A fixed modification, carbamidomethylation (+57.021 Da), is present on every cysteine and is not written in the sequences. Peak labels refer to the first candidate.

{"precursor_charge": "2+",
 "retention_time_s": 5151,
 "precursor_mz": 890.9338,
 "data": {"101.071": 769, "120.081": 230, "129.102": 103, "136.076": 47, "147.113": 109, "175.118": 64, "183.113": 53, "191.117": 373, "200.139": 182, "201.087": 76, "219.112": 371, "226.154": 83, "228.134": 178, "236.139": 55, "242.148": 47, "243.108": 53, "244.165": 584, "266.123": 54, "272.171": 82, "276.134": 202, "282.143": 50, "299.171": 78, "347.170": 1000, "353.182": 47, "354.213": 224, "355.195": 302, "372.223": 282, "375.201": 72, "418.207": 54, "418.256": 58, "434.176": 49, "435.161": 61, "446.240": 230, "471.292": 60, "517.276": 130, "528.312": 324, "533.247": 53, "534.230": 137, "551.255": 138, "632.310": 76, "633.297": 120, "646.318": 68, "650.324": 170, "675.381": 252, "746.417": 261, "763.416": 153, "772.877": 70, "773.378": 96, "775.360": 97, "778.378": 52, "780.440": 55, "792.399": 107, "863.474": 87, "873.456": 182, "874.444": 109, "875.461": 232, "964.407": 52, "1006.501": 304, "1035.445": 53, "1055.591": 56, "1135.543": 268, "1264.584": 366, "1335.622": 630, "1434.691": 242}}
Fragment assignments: y1 147.113, y2 244.165, y3 372.223, y4 471.292, y5 528.312, y6 675.381, y7 746.417, y8 875.461, y9 1006.501, y10 1135.543, y11 1264.584, y12 1335.622, y13 1434.691, b2 219.112, b3 347.170, b4 446.240, b5 517.276, b6 646.318, b7 775.360, b9 1035.445, y1-H2O 129.102, y2-H2O 226.154, y3-H2O 354.213, y3-NH3 355.195, y14-H2O^2+ 772.877, a2 191.117, internal QV-CO 200.139, internal AE 201.087, internal QV 228.134, internal FQ 276.134, internal QVA 299.171, internal FQV 375.201, imm Q 101.071, imm F 120.081, y14-H2O^2+ iso1 773.378
Peptide: AFQVAEEMEAFGVQPK
Probability: 0.99
Precursor mass error: +1.6 ppm | Explained intensity: 79% | Backbone bonds with an ion: 14 of 15 | Order taken from the database: A1-F2

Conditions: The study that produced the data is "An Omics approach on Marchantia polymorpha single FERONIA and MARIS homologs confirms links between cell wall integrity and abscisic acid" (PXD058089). The analysed material came from Marchantia polymorpha. Sample details: run type: fraction series; material: thallus with rhizoids; pooled conditions: Tak-1, Tak-2, Mpfer-1, Mpmri-1; extract: strong cation exchange fractionation; fraction: SCX fraction 7. Digestion protease: trypsin. Instrument: Q Exactive Plus (fragmentation by HCD).